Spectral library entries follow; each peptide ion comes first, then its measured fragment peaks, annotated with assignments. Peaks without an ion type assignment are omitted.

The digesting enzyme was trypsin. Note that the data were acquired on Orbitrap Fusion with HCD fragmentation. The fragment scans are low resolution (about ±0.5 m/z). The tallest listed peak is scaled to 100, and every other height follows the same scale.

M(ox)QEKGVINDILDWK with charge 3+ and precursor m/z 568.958
129.1 ... 45 = y1-H2O
147.1 ... 23 = y1
159.0 ... 73 = Imm-W
276.2 ... 20 = b2
316.1 ... 21 = y2-NH3
333.1 ... 100 = y2
405.1 ... 12 = b3
448.2 ... 35 = y3
516.2 ... 21 = b4-NH3 or b9++
561.3 ... 68 = y4
562.4 ... 25 = y4 M+1
590.2 ... 19 = b5
651.3 ... 14 = y11++
674.4 ... 23 = y5
689.3 ... 69 = b6
690.2 ... 15 = b6 M+1
789.4 ... 42 = y6
802.3 ... 22 = b7
903.4 ... 54 = y7
904.3 ... 25 = y7 M+1
1016.4 ... 9 = y8
1031.4 ... 19 = b9
1032.5 ... 9 = b9 M+1
1172.6 ... 5 = y10
P(correct): 99%

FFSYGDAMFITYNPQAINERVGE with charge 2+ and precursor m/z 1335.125
136.1 ... 41 = Imm-Y
286.1 ... 20 = y3-H2O
365.1 ... 16 = b3-NH3
382.2 ... 20 = b3
460.2 ... 20 = y4
703.2 ... 51 = y6
717.3 ... 19 = b6
816.3 ... 26 = y7
887.3 ... 19 = y8
901.3 ... 19 = b8-H2O
1112.5 ... 100 = y10
1113.5 ... 28 = y10 M+1
1226.6 ... 44 = y11
1227.5 ... 21 = y11 M+1
1389.6 ... 21 = y12
1490.7 ... 68 = y13
1603.7 ... 34 = y14
P(correct): 99%